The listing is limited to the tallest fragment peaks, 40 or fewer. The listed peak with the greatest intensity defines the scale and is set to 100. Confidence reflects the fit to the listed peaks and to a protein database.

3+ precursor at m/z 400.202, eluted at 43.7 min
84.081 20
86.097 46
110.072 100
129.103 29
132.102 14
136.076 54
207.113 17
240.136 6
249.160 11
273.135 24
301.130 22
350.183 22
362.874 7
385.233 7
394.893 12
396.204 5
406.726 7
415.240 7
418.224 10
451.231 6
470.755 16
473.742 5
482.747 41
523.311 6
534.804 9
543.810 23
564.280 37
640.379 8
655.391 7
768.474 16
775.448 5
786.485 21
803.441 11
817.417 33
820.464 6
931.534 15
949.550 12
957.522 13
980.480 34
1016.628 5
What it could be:
  AYERVEERF	near certain
Theoretical neutral mass: 1197.5778 Da
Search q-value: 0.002
Protein match: Zinc finger SWIM domain-containing protein 5 (ZSWIM5, Q9P217)
Protein positions: 78-86
Measured neutral mass: 1197.584 Da
Annotated peaks:
ion	m/z
immonium Y	136.076
a2	207.113
y6^2	418.224
y3	451.231
y7-H2O^2	473.742
y7^2	482.747
y8^2	564.280
y6-H2O	817.417

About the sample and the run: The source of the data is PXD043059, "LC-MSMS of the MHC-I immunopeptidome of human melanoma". Sample from Homo sapiens. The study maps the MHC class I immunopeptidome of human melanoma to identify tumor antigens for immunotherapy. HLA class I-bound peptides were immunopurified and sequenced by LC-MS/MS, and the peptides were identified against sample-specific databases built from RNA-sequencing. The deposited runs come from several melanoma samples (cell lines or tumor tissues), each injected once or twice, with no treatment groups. Enzyme: none (no digestion step). Tandem mass spectra were obtained on orbitrap.